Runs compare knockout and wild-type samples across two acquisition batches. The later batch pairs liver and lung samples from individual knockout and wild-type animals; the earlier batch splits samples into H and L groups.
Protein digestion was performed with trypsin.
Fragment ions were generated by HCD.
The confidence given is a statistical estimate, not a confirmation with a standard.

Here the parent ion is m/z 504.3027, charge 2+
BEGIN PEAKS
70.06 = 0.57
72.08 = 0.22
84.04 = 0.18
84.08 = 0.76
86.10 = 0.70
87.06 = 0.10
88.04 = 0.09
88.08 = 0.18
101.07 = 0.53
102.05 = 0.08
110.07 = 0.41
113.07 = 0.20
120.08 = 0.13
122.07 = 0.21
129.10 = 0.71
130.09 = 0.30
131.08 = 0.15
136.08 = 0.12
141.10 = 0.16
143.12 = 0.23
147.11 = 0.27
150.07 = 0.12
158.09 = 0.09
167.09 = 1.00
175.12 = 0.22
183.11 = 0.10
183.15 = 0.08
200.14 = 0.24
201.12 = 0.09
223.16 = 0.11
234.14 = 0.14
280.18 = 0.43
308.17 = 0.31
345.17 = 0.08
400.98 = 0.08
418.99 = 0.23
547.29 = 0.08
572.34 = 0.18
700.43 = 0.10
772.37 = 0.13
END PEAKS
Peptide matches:
1) (cam)-HLKPLQSK [toss-up, 40%]
2) H(cam)LKPLQSK [long shot, 25%]
3) other [long shot, 35%]
Precursor neutral mass: 1006.591 Da
Fragment ions, taking the likeliest candidate:
167.09	a1
84.08	imm. K-17
129.10	y1-18
86.10	imm. L/I
70.06	imm. P
101.07	imm. Q
280.18	a2
110.07	imm. H
308.17	b2
130.09	y1-17
147.11	y1
84.04	imm. Q-17
572.34	y5
234.14	y2
700.43	y6
345.17	y3-17